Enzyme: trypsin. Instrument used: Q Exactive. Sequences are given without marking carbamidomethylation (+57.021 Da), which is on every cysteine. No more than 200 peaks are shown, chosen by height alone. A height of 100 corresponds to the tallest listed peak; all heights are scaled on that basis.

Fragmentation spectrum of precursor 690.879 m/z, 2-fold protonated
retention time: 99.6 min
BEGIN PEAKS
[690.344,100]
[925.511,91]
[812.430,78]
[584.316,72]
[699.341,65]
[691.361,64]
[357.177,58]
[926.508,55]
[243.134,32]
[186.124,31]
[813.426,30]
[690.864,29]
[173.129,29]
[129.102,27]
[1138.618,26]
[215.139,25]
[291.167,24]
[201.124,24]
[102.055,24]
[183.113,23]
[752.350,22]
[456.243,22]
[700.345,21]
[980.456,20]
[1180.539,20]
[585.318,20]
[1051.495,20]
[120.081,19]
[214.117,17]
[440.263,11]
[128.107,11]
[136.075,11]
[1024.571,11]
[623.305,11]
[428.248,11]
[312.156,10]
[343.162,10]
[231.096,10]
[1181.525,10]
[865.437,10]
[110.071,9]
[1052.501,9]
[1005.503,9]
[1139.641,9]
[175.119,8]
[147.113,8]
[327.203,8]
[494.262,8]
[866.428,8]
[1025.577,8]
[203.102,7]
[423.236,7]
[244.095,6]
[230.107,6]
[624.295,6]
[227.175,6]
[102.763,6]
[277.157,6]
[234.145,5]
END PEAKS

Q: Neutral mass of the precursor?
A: 1379.743 Da, obtained as 2 × (m/z − 1.00728).

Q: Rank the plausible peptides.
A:
1. LENVLLDGSPAPR: very high, 99%

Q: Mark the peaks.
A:
102.06 imm. E
175.12 y1
186.12 int NV-CO
214.12 int NV
215.14 a2
227.18 int LL
243.13 b2
244.10 int EN
327.20 int NVL
343.16 int ENV
357.18 b3
423.24 y4-NH3
428.25 a4
440.26 y4
456.24 b4
584.32 y6
585.32 y6 isotope
699.34 y7
700.35 y7 isotope
812.43 y8
925.51 y9
926.51 y9 isotope
1024.57 y10
1025.58 y10 isotope
1138.62 y11

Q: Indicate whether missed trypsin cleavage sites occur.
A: No, none.

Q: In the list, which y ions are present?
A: y1, y4, y6, y7, y8, y9, y10 and y11.